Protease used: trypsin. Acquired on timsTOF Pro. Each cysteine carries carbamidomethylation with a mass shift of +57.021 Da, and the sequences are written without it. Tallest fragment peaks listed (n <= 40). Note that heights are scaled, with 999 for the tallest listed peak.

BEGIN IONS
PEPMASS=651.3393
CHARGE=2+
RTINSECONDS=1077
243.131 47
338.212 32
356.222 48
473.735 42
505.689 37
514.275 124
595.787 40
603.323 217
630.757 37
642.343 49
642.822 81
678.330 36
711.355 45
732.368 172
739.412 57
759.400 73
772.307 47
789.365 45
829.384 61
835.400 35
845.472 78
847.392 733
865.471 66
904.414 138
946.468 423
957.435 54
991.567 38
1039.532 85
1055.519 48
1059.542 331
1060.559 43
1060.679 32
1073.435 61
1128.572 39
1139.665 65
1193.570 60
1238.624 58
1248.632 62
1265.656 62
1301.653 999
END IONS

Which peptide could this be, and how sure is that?
EILVDESNVQR
Confidence: 0.99

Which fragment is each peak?
b2 243.131
b3-H2O 338.212
b3 356.222
y8^2 473.735
y5 603.323
parent-H2O^2 642.343
parent-NH3^2 642.822
y6 732.368
y7-H2O 829.384
y7 847.392
y8 946.468
y9 1059.542

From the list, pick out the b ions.
b2 and b3.

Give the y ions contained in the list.
y5, y6, y7, y8 and y9.

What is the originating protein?
Serine/threonine-protein phosphatase (AM587_10015871, W2H2P7), residues 35 to 45; it is shared, with other genes numbering 1.

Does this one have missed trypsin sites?
None present.